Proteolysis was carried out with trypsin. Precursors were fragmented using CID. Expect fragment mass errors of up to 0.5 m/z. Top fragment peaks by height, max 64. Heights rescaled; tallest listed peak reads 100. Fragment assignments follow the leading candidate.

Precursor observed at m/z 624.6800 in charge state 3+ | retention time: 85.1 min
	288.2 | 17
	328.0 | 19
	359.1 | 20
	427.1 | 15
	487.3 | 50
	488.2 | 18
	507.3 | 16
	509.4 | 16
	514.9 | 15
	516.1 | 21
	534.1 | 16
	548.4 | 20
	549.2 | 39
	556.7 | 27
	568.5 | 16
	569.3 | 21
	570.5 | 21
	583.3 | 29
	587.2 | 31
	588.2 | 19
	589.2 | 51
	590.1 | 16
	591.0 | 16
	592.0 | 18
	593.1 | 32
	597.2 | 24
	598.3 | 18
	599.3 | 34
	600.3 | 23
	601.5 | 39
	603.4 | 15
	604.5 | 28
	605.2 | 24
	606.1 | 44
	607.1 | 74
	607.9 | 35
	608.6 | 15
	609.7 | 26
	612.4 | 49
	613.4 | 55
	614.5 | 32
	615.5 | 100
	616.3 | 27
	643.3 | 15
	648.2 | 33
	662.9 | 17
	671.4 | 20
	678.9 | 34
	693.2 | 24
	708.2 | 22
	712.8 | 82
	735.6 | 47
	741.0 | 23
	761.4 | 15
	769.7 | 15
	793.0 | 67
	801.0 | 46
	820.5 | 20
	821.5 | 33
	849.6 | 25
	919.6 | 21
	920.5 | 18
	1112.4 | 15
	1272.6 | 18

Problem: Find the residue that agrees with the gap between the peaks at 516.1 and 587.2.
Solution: The residue matching the gap of 71.1 is alanine (A), residue mass 71.0.

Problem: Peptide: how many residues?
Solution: 18 residues in total.

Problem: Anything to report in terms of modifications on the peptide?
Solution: Negative.

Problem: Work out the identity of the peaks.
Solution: 793.0 is b16++, 487.3 is y4, 735.6 is y14++, 801.0 is y15++, 601.5 is b12++, 678.9 is y13++, 587.2 is b6, 583.3 is y5-NH3, 849.6 is b17++, 516.1 is b5, 569.3 is b6-H2O, 671.4 is y6, 359.1 is y3, 488.2 is y4 isotope, 1272.6 is b13, 288.2 is y2, 509.4 is b10++, 643.3 is y12++

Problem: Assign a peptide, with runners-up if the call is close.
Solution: GTLMLASVDELAAIQALR
How sure: near certain, 99%

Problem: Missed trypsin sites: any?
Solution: The peptide contains none.

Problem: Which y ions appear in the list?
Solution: y2, y3, y4, y6, y12, y13, y14 and y15.

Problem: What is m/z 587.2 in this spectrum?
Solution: The m/z 587.2 peak is b6, meaning the first 6 residues (GTLMLA), charge 1+.

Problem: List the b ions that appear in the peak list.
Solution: b5, b6, b10, b12, b13, b16 and b17.